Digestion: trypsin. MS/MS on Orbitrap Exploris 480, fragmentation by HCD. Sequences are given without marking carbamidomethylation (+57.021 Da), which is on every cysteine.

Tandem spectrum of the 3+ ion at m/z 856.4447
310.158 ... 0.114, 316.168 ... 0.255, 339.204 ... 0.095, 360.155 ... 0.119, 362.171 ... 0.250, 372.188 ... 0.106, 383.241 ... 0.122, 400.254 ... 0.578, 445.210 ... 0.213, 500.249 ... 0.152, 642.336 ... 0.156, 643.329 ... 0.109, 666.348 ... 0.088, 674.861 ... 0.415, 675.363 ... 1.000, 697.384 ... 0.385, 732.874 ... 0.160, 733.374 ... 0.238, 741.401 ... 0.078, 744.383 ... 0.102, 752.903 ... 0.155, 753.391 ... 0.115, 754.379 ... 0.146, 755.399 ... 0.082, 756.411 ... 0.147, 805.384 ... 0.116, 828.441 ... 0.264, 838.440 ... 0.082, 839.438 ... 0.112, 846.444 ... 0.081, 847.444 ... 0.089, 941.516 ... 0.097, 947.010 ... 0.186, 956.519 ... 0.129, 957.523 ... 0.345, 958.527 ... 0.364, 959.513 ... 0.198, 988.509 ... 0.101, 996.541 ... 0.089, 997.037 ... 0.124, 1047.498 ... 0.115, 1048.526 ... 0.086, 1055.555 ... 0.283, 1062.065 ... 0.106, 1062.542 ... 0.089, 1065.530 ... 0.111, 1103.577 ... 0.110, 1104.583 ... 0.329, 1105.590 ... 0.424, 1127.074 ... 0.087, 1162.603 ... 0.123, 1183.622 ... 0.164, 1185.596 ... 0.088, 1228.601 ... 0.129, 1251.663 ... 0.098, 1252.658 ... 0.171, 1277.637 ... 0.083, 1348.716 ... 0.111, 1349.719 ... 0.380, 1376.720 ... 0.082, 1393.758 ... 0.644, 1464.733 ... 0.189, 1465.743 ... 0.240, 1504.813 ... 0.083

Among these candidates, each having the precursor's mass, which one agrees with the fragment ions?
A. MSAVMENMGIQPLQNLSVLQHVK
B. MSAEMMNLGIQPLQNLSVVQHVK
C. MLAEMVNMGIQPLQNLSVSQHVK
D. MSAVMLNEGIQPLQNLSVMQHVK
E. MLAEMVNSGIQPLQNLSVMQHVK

Choice E, MLAEMVNSGIQPLQNLSVMQHVK. The matched b and y ions number 1 for A, 1 for B, 6 for C, 9 for D and 14 for E.

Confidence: firm, 99%
Interpreted peaks:
316.168: b3
339.204: internal IQP
360.155: internal EMV
372.188: internal NSGI
383.241: y3
445.210: b4
642.336: y5
697.384: y12(2+)
741.401: y6
752.903: y13-NH3(2+)
828.441: y7
941.516: y8
947.010: y17(2+)
996.541: y18(2+)
997.037: y18(2+) 13C
1055.555: y9
1062.065: y19(2+)
1183.622: y10
1376.720: y12-NH3
1393.758: y12
1504.813: y13-NH3